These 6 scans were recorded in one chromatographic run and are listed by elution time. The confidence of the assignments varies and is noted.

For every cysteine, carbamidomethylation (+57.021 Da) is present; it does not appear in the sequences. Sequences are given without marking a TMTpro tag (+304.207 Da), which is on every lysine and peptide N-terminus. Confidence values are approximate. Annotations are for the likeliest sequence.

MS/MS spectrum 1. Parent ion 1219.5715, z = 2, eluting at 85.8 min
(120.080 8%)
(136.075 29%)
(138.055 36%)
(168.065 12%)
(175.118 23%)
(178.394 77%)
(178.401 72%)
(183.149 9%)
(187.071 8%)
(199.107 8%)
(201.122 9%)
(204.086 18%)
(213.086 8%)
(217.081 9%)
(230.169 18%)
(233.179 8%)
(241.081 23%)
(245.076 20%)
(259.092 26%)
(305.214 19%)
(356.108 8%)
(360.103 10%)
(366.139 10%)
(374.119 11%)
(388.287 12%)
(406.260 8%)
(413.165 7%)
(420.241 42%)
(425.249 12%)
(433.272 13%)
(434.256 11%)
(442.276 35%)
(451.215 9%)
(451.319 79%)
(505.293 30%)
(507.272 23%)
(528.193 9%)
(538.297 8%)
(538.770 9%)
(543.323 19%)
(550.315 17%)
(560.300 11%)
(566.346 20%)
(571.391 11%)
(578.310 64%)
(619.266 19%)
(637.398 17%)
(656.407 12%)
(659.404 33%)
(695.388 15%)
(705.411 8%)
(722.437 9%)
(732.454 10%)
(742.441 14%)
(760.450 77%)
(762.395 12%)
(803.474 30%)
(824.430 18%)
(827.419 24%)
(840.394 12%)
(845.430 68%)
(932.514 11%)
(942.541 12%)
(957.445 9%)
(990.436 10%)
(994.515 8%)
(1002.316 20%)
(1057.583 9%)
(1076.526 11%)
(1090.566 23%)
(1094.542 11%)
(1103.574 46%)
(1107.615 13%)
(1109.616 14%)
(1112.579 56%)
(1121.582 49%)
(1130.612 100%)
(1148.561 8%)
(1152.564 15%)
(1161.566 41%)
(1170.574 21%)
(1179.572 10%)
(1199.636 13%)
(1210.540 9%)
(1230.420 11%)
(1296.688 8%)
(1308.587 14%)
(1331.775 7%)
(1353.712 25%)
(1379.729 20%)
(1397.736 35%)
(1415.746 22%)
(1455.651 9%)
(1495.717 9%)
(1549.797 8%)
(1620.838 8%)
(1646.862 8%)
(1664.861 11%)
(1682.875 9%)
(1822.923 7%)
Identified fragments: immonium F (120.080), y1 (175.118), cleaved tag (305.214), b1 (420.241), y4-17 (425.249), y4 (442.276), b2 (507.272), y5 (543.323), a3 (550.315), b3-18 (560.300), b3 (578.310), y6 (656.407), b5 (762.395), y7 (803.474), b6-98 (845.430), y8 (932.514), y10 (1130.612), prec-98^2 (1170.574), y11-98 (1199.636), y13-98 (1397.736), y13 (1495.717)
Top hit: DSAPST[+79.9663]PTS[+79.9663]PTEFLTPGLR
Certainty: 85%

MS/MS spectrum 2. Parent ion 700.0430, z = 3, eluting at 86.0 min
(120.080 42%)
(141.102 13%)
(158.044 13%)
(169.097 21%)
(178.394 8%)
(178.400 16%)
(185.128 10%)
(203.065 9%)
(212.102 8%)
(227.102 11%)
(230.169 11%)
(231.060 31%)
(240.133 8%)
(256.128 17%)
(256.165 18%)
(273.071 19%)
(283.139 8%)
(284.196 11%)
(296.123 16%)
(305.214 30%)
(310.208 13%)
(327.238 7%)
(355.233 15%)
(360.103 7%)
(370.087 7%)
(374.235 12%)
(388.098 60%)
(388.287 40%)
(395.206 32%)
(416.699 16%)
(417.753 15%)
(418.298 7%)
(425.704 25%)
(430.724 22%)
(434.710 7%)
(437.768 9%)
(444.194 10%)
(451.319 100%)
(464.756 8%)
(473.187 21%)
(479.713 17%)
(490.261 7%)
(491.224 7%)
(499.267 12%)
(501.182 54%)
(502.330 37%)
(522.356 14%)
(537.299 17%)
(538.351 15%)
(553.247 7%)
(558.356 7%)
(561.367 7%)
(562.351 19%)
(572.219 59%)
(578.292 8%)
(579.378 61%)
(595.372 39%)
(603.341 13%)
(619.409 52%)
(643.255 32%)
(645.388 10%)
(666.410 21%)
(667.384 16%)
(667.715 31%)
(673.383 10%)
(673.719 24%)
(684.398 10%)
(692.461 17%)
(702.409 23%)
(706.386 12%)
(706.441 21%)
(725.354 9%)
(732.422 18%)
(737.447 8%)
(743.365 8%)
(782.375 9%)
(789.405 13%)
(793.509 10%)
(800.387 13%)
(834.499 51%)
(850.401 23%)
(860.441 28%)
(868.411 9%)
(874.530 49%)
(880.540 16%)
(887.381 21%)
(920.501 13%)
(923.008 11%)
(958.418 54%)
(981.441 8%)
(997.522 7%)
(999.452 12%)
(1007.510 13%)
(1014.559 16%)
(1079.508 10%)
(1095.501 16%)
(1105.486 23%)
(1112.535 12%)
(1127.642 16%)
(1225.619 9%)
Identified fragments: immonium F (120.080), cleaved tag (305.214), y1 (451.319), y2-18 (561.367), y2-17 (562.351), y2 (579.378), b4-98 (603.341), prec-98^3 (667.384), prec-98^3 13C (667.715), y3 (692.461), b6-98 (789.405), y4 (793.509), b7-98 (860.441), y5 (880.540), b6 (887.381), b7 (958.418), b8-98 (1007.510), b8 (1105.486)
Top hit: TGS[+79.9663]AGEAFLSTIQK
Certainty: 85%
Alternative assignments: T[+79.9663]GSAGEAFLSTIQK, probability 15%
The fragments leave the site open.

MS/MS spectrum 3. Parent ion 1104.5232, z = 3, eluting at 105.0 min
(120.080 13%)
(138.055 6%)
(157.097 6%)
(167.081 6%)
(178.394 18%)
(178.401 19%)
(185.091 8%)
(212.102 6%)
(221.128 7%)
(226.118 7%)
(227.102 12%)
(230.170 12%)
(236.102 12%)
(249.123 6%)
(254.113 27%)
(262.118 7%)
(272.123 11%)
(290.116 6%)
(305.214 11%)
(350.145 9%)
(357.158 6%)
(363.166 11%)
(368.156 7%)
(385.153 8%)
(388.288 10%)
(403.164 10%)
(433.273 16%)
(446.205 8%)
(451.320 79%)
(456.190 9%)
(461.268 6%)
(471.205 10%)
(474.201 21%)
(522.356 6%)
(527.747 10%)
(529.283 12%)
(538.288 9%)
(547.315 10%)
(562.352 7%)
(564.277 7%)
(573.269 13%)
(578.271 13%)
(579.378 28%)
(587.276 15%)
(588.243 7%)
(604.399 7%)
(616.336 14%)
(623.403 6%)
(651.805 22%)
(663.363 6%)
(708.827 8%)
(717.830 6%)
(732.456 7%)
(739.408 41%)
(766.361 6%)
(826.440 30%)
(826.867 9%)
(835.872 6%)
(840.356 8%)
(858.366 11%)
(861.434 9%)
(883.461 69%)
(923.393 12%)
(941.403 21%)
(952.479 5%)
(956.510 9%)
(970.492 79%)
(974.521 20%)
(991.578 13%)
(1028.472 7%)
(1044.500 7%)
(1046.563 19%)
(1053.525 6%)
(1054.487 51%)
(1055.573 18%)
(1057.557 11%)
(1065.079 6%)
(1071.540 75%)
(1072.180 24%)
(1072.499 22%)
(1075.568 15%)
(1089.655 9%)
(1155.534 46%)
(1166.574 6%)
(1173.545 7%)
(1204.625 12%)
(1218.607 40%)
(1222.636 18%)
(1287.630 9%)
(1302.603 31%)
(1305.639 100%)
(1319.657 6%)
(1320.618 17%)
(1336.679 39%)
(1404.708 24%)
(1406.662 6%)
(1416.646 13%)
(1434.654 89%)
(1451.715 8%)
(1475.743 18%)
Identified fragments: immonium F (120.080), internal PS-28 (157.097), internal PS-18 (167.081), internal PS (185.091), internal NP (212.102), internal TF-28 (221.128), internal TF (249.123), internal PSS-18 (254.113), internal FN (262.118), internal PSS (272.123), internal SMA (290.116), cleaved tag (305.214), internal TFN (363.166), internal PSSM (403.164), b1 (433.273), internal FNPS (446.205), y1 (451.320), internal PSSMA (474.201), b2 (547.315), y2-17 (562.352), internal PSSMAV (573.269), y2 (579.378), b3-98 (616.336), y3 (739.408), y4 (826.440), b5-18 (840.356), b5 (858.366), b6-98 (861.434), y5 (883.461), b6-18 (941.403), y6-18 (952.479), y6 (970.492), b7-98 (974.521), a7 (1044.500), y7-18 (1053.525), b7-18 (1054.487), y7 (1071.540), b7 (1072.499), b8-98 (1075.568), b8-18 (1155.534), b8 (1173.545), y8 (1218.607), b9-98 (1222.636), y9-18 (1287.630), b9-18 (1302.603), y9 (1305.639), b9 (1320.618), b10-98 (1336.679), y10 (1404.708), a10 (1406.662), b10-18 (1416.646), b10 (1434.654), y11 (1475.743)
Top hit: QNS[+79.9663]GSTLTFNPSSMAVSFTSGSCQK
Certainty: 95%

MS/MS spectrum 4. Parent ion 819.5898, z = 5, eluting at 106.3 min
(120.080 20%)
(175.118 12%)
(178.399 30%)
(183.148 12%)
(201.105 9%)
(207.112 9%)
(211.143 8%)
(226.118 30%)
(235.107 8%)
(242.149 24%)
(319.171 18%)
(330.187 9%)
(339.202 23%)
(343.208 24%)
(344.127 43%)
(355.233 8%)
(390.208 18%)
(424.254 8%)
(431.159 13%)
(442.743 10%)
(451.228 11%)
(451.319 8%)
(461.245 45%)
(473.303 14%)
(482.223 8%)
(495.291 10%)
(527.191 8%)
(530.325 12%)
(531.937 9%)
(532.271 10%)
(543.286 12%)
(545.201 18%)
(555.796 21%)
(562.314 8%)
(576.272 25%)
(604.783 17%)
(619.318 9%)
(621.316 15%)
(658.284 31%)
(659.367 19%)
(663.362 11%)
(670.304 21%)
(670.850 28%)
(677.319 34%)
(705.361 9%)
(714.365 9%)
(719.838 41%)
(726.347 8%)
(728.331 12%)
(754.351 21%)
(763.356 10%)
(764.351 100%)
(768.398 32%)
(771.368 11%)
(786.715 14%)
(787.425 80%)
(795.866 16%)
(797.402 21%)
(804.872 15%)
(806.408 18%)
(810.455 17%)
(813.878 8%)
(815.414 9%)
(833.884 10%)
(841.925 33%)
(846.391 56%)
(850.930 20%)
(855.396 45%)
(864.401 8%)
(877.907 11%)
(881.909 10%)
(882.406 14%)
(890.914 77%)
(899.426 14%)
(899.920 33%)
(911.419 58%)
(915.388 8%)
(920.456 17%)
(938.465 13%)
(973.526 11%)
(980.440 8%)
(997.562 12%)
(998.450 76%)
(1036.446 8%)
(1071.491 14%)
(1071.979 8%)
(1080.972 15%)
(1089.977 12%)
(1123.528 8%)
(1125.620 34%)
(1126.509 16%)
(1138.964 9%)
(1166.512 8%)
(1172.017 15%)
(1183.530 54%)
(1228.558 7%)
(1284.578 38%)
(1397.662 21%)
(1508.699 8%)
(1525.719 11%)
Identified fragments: immonium F (120.080), y1 (175.118), internal SF-28 (207.112), internal SF (235.107), internal IQ (242.149), y3 (319.171), internal PMD (344.127), internal LIQ (355.233), y4 (390.208), internal PMDS (431.159), y5 (461.245), internal PMDSN (545.201), b8-98^2 (555.796), b3-98 (562.314), y6 (576.272), b8^2 (604.783), b9-98^2 (621.316), internal PMDSNL (658.284), b4-98 (663.362), b9^2 (670.304), b10-98^2 (670.850), y7 (677.319), b11-98^2 (714.365), b10^2 (719.838), b11-18^2 (754.351), b11^2 (763.356), y8 (764.351), b12-18^2 (804.872), b12^2 (813.878), b13-98^2 (815.414), b14-98^2 (850.930), b13-18^2 (855.396), b13^2 (864.401), b14-18^2 (890.914), b14^2 (899.920), y9 (911.419), b7-98 (973.526), y10-18 (980.440), y10 (998.450), y11 (1126.509), y12-17 (1166.512), b19^2 (1172.017), y12 (1183.530), b20^2 (1228.558), y13 (1284.578), y14 (1397.662)
Top hit: STS[+79.9663]TPNVHMVSTTAPMDSNLIQLTGQSFSTDAAGSR
Certainty: 30%
Alternative assignments: S[+79.9663]TSTPNVHMVSTTAPMDSNLIQLTGQSFSTDAAGSR, probability 30%; STST[+79.9663]PNVHMVSTTAPMDSNLIQLTGQSFSTDAAGSR, probability 25%; ST[+79.9663]STPNVHMVSTTAPMDSNLIQLTGQSFSTDAAGSR, probability 15%
The fragments leave the site open.

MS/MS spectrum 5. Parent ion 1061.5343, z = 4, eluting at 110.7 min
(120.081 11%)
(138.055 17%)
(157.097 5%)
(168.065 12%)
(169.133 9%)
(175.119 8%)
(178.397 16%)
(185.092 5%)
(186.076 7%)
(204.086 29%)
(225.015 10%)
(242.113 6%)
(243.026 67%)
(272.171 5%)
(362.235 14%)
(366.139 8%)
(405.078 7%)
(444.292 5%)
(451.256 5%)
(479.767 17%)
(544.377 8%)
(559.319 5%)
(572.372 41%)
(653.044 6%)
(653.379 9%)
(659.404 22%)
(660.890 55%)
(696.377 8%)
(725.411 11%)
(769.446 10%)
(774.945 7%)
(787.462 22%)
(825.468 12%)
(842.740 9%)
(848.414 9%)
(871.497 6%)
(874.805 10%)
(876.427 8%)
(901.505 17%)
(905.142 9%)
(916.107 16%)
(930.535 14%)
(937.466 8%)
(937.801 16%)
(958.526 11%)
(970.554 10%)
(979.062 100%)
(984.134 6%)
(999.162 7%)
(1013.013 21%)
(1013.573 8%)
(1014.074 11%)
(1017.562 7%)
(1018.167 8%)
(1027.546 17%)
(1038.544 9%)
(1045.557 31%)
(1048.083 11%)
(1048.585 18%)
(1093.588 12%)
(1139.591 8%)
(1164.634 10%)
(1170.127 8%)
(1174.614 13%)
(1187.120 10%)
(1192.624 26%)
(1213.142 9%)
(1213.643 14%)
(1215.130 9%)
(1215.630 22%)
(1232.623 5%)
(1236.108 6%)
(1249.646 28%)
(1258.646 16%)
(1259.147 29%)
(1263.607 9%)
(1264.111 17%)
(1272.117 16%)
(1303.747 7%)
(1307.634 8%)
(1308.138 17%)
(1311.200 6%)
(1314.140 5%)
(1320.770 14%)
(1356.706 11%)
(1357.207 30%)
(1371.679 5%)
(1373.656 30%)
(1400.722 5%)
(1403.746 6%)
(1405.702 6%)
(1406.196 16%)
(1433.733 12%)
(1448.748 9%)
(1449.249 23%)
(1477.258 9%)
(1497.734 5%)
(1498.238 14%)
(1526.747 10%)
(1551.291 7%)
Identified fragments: immonium F (120.081), internal PS-28 (157.097), y1 (175.119), internal PS (185.092), internal GPS (242.113), b1 (362.235), a3 (544.377), b3 (572.372), y18^3 (653.044), y18^3 13C (653.379), b4 (659.404), y12^2 (660.890), y13^2 (725.411), b5-18 (769.446), y14^2 (774.945), b5 (787.462), y15^2 (825.468), y8 (871.497), b6 (901.505), y17^2 (930.535), y26^3 (937.466), y26^3 13C (937.801), b7 (958.526), y18-17^2 (970.554), y18^2 (979.062), y19-98^2 (1013.573), y19-98^2 13C (1014.074), a8 (1017.562), b8-18 (1027.546), b8 (1045.557), y20-98^2 (1093.588), a9 (1164.634), b9-18 (1174.614), b9 (1192.624), y23-98^2 (1215.130), y23-98^2 13C (1215.630), b10-17 (1232.623), b10 (1249.646), y24-98^2 (1258.646), y24-98^2 13C (1259.147), y23^2 (1264.111), y12-17 (1303.747), y24^2 (1307.634), y24^2 13C (1308.138), y12 (1320.770), y26-98^2 (1356.706), y26-98^2 13C (1357.207), y26^2 (1405.702), y26^2 13C (1406.196), b12 (1433.733), y28-98^2 (1448.748), y28-98^2 13C (1449.249), y29-98^2 (1477.258), y28^2 (1497.734), y28^2 13C (1498.238)
Top hit: GPLSQNGSFGPSPVSGGECS[+79.9663]PPLTVEPPVRPLSATLNR
Certainty: 99%

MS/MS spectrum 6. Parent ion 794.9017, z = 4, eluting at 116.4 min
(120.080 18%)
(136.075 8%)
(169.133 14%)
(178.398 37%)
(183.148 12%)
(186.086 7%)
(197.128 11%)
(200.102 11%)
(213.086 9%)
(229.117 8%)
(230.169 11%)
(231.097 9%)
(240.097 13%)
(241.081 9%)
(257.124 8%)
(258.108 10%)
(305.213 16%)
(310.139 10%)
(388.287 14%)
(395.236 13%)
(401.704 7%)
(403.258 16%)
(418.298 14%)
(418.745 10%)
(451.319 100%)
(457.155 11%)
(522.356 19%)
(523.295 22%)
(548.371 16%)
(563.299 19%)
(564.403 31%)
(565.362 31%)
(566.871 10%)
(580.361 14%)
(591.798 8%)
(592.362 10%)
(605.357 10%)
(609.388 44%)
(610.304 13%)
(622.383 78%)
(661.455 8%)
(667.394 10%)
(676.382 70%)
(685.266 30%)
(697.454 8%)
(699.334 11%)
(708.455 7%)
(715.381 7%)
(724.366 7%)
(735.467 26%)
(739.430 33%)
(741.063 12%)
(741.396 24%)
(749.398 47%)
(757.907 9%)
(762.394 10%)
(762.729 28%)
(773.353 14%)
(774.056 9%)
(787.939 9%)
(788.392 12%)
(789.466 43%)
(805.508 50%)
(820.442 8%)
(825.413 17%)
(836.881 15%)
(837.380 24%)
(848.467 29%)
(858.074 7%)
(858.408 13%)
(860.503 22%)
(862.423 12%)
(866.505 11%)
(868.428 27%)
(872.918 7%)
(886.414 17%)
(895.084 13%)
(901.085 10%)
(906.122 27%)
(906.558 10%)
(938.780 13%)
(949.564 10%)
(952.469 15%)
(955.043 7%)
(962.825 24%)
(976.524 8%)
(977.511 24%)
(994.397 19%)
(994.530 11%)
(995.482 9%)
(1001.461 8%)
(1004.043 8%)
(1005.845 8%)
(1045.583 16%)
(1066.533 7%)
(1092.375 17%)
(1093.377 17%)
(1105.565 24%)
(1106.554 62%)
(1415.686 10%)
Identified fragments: cleaved tag (305.213), y5^2 (403.258), y1 (451.319), y2 (522.356), y3-17 (592.362), y3 (609.388), b10^2 (699.334), y4 (708.455), y5 (805.508), b12^2 (836.881), b12^2 13C (837.380), b13^2 (886.414), y6 (906.558)
Top hit: SSVS[+79.9663]HSVLSEM[+15.9949]QVIEQETPVSAK
Certainty: 35%
Alternative assignments: SS[+79.9663]VSHSVLSEM[+15.9949]QVIEQETPVSAK, probability 20%; SSVSHS[+79.9663]VLSEM[+15.9949]QVIEQETPVSAK, probability 20%; S[+79.9663]SVSHSVLSEM[+15.9949]QVIEQETPVSAK, probability 10%
The fragments leave the site open.

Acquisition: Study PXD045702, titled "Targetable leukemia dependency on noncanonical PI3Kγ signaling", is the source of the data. This one is from Homo sapiens. Urea lysis, reduction/alkylation, LysC/trypsin digestion, TMTpro-18plex labelling, Fe-NTA phosphopeptide enrichment (mini-phos), StageTip desalting; nanoLC on Accucore C18 column, Orbitrap Fusion Lumos with FAIMSpro, high-resolution MS2. Experimental condition: extract: phosphopeptide enrichment (Fe-NTA). For digestion, trypsin was used. The instrument was Orbitrap Fusion Lumos, and the fragmentation method was HCD.